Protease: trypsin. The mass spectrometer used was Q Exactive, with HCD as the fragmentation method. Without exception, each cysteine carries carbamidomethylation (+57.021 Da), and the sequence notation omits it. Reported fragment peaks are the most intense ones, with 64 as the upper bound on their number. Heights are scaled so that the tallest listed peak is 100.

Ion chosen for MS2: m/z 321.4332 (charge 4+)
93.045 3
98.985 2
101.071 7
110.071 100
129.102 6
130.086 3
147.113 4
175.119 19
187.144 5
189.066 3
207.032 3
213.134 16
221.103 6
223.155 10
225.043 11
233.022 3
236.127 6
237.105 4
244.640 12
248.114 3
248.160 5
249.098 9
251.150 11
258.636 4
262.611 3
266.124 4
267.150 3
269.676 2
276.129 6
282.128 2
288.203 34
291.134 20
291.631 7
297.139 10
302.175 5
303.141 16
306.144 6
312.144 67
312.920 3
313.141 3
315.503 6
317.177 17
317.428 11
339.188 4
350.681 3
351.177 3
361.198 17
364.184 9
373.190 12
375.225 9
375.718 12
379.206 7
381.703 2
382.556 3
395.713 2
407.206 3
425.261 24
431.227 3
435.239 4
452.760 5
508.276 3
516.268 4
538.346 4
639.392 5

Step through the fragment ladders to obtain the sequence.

The precursor m/z of 321.4332 at charge 4+ translates to a neutral mass of 1281.704 Da.

y series, C-terminal residue first, counted from water plus a proton (19.018):
y1 175.119: +156.101 = R
y2 288.203: +113.084 = L/I
y3 425.261: +137.058 = H
y4 538.346: +113.085 = L/I
y5 639.392: +101.046 = T
Difference between MH+ and the last y ion: 643.32 = a gap, left open

b ions read from the N-terminal end; the starting point is a proton (1.007):
b2 251.150: +250.143 = possibly H + L/I
b3 379.206: +128.056 = Q
b4 516.268: +137.062 = H

Joining the ladders at b 516.268 and y 639.392: 128.06 = Q

Reading, N- to C-terminus: {250.143}QHQTLHLR (unresolved stretches are given as masses). I and L are not distinguished.

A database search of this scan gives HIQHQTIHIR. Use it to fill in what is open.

Gap 250.143 -> HI (250.143)
Whole peptide: calculated 1281.705 Da, measured 1281.704.

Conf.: very strong
Annotation: imm(Q) (101.07); imm(H) (110.07); y1 (175.12); y3++ (213.13); a2 (223.16); b2 (251.15); b4++ (258.64); internal QH (266.12); y4++ (269.68); y2 (288.20); y7+++ (302.18); precursor-NH3++++ (317.18); precursor-NH3++++ 13C (317.43); b3-H2O (361.20); b6-H2O++ (364.18); b6++ (373.19); y6-H2O++ (375.23); y6-NH3++ (375.72); b3 (379.21); y9+++ (382.56); y3 (425.26); y7++ (452.76); y8-NH3++ (508.28); b4 (516.27); y4 (538.35); y5 (639.39)